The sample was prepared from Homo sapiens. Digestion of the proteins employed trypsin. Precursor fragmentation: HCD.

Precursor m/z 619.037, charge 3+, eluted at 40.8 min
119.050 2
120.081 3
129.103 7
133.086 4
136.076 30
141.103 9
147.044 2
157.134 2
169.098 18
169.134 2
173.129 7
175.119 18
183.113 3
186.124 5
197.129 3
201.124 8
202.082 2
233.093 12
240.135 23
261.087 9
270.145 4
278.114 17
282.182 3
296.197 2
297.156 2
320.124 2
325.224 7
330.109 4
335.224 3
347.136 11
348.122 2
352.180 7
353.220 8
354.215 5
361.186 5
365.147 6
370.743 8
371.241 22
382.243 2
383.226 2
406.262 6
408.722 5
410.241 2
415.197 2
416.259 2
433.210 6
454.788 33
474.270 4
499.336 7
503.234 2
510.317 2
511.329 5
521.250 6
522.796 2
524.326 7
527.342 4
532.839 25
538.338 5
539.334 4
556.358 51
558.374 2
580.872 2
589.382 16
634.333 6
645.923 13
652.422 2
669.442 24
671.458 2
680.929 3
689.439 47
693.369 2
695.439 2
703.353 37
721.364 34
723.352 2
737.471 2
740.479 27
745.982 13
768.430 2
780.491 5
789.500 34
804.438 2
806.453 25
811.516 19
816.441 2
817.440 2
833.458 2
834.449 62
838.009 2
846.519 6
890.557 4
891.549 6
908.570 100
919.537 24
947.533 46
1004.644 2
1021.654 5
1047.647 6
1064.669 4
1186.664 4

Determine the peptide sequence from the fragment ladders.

At charge 3+, a precursor m/z of 619.037 gives a neutral mass of 1854.089 Da.

Starting from water plus a proton (19.018), the y series reads from the C-terminus:
y1 175.119: +156.101 = R
y3 371.241: +196.122 = possibly P + V
y4 499.336: +128.095 = K
y5 556.358: +57.022 = G
y6 669.442: +113.084 = L/I
y7 740.479: +71.037 = A
y8 811.516: +71.037 = A
y9 908.570: +97.054 = P
y10 1021.654: +113.084 = L/I
MH+ minus the last y ion: 833.44 = a gap, not read here

b series | from N-terminus | start H+ (1.007):
b(n) 521.250: +520.243 = a gap, not read here
b(n) 634.333: +113.083 = L/I
b(n) 721.364: +87.031 = S
b(n) 834.449: +113.085 = L/I
b(n) 947.533: +113.084 = L/I
b(n) 1186.664: +239.131 = a gap, not read here

Reading, N- to C-terminus: (520.243 Da)LSLLPAALGK(196.122 Da)R (unresolved stretches are given as masses). Read L as L or I.

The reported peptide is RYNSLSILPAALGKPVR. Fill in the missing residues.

Gap 520.243 -> RYNS (520.239)
Gap 196.122 -> PV (196.121)
Calculated mass 1854.084 Da; observed 1854.089 Da.

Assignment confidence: 99%
Fragment matches: 136.076 -> Imm-Y, 141.103 -> int PA-CO, 169.098 -> int PA, 169.134 -> int PV-CO, 173.129 -> int SL-CO, 175.119 -> y1, 183.113 -> int SL-H2O, 186.124 -> y3 2+, 197.129 -> int PV, 201.124 -> int SL, 202.082 -> int NS, 240.135 -> int PAA, 278.114 -> int YN, 282.182 -> int LPA, 325.224 -> int KPV, 335.224 -> y6 2+, 347.136 -> int YNS-H2O, 352.180 -> b6-H2O 2+, 353.220 -> int LPAA, 354.215 -> y3-NH3, 361.186 -> b6 2+, 365.147 -> int YNS, 370.743 -> y7 2+, 371.241 -> y3, 382.243 -> int GKPV, 406.262 -> y8 2+, 408.722 -> b7-H2O 2+, 410.241 -> int PAALG, 454.788 -> y9 2+, 474.270 -> b8 2+, 499.336 -> y4, 503.234 -> b4-H2O, 511.329 -> y10 2+, 521.250 -> b4, 522.796 -> b9 2+, 538.338 -> int PAALGK, 539.334 -> y5-NH3, 556.358 -> y5, 634.333 -> b5, 669.442 -> y6, 693.369 -> a6, 703.353 -> b6-H2O, 721.364 -> b6, 740.479 -> y7, 806.453 -> a7, 811.516 -> y8, 816.441 -> b7-H2O, 834.449 -> b7, 891.549 -> y9-NH3, 908.570 -> y9, 919.537 -> a8, 947.533 -> b8, 1021.654 -> y10, 1186.664 -> b11